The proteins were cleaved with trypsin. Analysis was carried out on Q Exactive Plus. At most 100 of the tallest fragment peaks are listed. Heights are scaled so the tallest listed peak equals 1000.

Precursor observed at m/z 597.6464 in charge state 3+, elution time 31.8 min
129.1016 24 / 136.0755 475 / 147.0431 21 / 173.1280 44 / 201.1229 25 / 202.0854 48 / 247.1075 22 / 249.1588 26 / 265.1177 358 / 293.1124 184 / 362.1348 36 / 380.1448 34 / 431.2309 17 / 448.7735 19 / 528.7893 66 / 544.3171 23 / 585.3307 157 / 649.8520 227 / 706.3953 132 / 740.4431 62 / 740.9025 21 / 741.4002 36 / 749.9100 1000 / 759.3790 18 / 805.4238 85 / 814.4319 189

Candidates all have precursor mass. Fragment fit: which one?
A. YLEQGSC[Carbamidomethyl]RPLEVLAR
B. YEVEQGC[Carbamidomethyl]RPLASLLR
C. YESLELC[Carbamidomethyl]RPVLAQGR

The answer is C. Looking at matched b and y ions, we get 1 for A, 3 for B and 12 for C.

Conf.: secure
Peaks accounted for: 136.0755 Imm-Y, 173.1280 SL-CO internal, 201.1229 SL internal, 265.1177 a2+, 293.1124 b2+, 362.1348 b3-H2O+, 380.1448 b3+, 431.2309 y4+, 448.7735 y8++, 528.7893 y9++, 544.3171 y5+, 585.3307 y10++, 649.8520 y11++, 706.3953 y12++, 740.4431 y7+, 740.9025 y13-H2O++, 741.4002 y13-NH3++, 749.9100 y13++, 805.4238 y14-H2O++, 814.4319 y14++